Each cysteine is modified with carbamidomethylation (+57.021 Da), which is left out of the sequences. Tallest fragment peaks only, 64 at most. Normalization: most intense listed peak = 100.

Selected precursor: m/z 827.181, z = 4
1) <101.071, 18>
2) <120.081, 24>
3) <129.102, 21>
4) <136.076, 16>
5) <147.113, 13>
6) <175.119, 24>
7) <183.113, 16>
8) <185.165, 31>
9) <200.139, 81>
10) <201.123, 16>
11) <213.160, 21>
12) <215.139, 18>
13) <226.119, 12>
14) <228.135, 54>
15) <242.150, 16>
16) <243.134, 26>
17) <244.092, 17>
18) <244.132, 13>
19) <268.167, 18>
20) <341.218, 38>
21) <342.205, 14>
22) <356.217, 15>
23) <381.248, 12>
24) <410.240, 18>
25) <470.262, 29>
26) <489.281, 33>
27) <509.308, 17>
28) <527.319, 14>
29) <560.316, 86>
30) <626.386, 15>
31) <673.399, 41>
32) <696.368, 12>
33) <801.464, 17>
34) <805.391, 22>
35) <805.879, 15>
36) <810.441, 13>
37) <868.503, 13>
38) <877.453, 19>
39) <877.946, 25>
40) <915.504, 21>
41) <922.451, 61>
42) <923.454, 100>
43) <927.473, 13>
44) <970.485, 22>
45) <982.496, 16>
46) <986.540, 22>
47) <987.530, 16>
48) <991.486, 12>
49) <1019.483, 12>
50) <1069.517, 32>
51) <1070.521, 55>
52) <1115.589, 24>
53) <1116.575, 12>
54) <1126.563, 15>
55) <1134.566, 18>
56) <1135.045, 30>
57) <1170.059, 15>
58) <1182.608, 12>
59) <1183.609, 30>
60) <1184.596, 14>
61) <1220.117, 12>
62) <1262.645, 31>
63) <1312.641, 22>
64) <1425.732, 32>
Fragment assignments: y5 560.32 | internal VAG 228.14 | y6 673.40 | b3 341.22 | y4 489.28 | a2 185.17 | y11 1262.65 | y1 175.12 | y10 1115.59 | F immonium 120.08 | y9 986.54 | y8 915.50 | b2 213.16 | y15++ 877.45 | y20++ 1134.57 | b4-H2O 410.24 | Q immonium 101.07 | internal AGD 244.09 | y7 801.46 | b5-H2O 509.31 | y17-NH3++ 982.50 | b6 626.39 | y21++ 1170.06 | internal VIE 342.21 | b5 527.32 | b8 868.50
Peptide: VLQSVVIEVAGDDQVTFDKFEANQLASLNR, confident
PTMs: none
Molecular formula: C145H233N39O49
Calculated mass: 3304.6939 Da
Bonds covered: 17 of 29
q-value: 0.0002
Source protein: Na(+)-translocating NADH-quinone reductase subunit A (nqrA, Q9KPS1)
Protein positions: 86-115
Observed mass: 3304.695 Da
Order not fixed by the main ion series: V1-L2, S4-V5, I7-E8, G11-V15, T16-K19, S27-N29

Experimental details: Species sampled: Vibrio cholerae O1 biovar El Tor str. N16961. Conditions of this sample: strain: N16961; material: membrane fraction; fraction: gel band 10. Digestion of the proteins employed trypsin. Measured on Orbitrap Fusion Lumos.